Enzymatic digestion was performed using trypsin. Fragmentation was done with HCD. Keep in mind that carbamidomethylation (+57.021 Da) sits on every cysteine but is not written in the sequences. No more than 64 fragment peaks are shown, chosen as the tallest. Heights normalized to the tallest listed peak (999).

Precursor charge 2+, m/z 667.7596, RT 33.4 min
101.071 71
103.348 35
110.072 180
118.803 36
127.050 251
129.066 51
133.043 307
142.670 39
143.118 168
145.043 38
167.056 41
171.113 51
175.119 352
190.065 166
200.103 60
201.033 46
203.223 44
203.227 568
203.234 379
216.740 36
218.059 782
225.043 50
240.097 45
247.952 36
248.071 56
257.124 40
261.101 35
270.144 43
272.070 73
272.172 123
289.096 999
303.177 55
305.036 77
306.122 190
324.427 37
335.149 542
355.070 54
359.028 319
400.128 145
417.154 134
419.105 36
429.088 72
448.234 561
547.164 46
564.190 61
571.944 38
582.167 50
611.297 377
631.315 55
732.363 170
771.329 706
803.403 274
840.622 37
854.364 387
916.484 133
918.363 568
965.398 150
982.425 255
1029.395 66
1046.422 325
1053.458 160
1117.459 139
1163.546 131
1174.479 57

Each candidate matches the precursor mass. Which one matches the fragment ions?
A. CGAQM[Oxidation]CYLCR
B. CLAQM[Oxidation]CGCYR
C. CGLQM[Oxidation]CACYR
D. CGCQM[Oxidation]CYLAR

A, that is, CGAQM[Oxidation]CYLCR. The b and y ion matches total 13 for A, 2 for B, 4 for C and 4 for D.

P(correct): 99%
Fragment annotation: Q immonium 101.071; internal GA 129.066; a1 133.043; y1 175.119; a2 190.065; internal AQ 200.103; b2 218.059; internal GAQ 257.124; a3 261.101; b3 289.096; y2 335.149; b4-NH3 400.128; b4 417.154; y3 448.234; b5-NH3 547.164; b5 564.190; y4 611.297; y5 771.329; y6-CH4SO 854.364; y6 918.363; y7-CH4SO 982.425; y7-NH3 1029.395; y7 1046.422; y8-CH4SO 1053.458; y8 1117.459; y9 1174.479